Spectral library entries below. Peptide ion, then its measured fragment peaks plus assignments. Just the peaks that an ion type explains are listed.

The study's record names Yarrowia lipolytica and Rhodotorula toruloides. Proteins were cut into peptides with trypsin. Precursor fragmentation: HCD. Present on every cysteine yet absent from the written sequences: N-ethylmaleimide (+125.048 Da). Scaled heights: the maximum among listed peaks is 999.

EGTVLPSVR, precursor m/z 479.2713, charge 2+
175.118(108) [y1] / 270.108(56) [b3-H2O] / 288.119(43) [b3] /
369.176(216) [b4-H2O] / 458.272(999) [y4] / 482.264(37) [b5-H2O] /
571.356(391) [y5] / 670.424(128) [y6] / 771.471(41) [y7]
Confidence in the match: 99%

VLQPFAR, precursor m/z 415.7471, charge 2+
120.080(87) [immonium F] / 158.092(11) [y1-NH3] / 175.118(109) [y1] /
185.164(413) [a2] / 213.159(145) [b2] / 217.133(21) [int PF-CO] /
229.129(16) [y2-NH3] / 242.149(79) [int LQ] / 245.127(17) [int PF] /
245.641(34) [y4^2] / 246.155(78) [y2] / 316.164(15) [int PFA] /
341.218(46) [b3] / 376.196(19) [y3-NH3] / 393.224(67) [y3] /
472.267(13) [y4-H2O] / 473.250(61) [y4-NH3] / 490.277(999) [y4] /
601.310(149) [y5-NH3] / 618.335(402) [y5] / 731.417(103) [y6]
Confidence in the match: 99%

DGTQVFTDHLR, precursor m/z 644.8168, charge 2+
175.118(97) [y1] / 200.139(115) [int QV-CO] / 212.103(48) [int TQ-H2O] /
228.134(181) [int QV] / 230.113(58) [int TQ] / 246.108(37) [a3] /
256.092(145) [b3-H2O] / 274.103(97) [b3] / 288.203(39) [y2] /
384.151(190) [b4-H2O] / 402.161(160) [b4] / 425.262(177) [y3] /
473.233(41) [a5] / 483.218(54) [b5-H2O] / 499.263(74) [y8-H2O^2] /
499.756(182) [y8-NH3^2] / 501.229(115) [b5] / 508.270(84) [y8^2] /
540.288(81) [y4] / 549.789(59) [y9-H2O^2] / 558.794(70) [y9^2] /
587.305(128) [y10^2] / 635.813(275) [p-H2O^2] / 641.336(246) [y5] /
788.404(999) [y6] / 887.472(547) [y7] / 998.506(65) [y8-NH3] /
1015.530(150) [y8]
Confidence in the match: 99%

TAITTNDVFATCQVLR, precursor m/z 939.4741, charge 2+
145.096(66) [a2] / 173.091(164) [b2] / 175.117(57) [y1] /
215.137(59) [int IT] / 286.175(130) [b3] / 288.201(50) [y2] /
331.127(33) [int TND] / 369.214(46) [b4-H2O] / 387.222(75) [b4] /
432.172(77) [int TTND] / 470.261(69) [b5-H2O] / 515.329(34) [y4] /
700.315(32) [b7-NH3] / 717.344(52) [b7] / 743.387(115) [y5] /
844.433(305) [y6] / 853.426(32) [y14^2] / 915.470(479) [y7] /
930.475(66) [p-H2O^2] / 1062.538(999) [y8] / 1161.608(333) [y9] /
1276.635(337) [y10] / 1390.674(413) [y11] / 1474.690(30) [y12-NH3] /
1491.725(381) [y12] / 1575.759(36) [y13-NH3] / 1592.774(421) [y13] /
1705.865(36) [y14]
Confidence in the match: 99%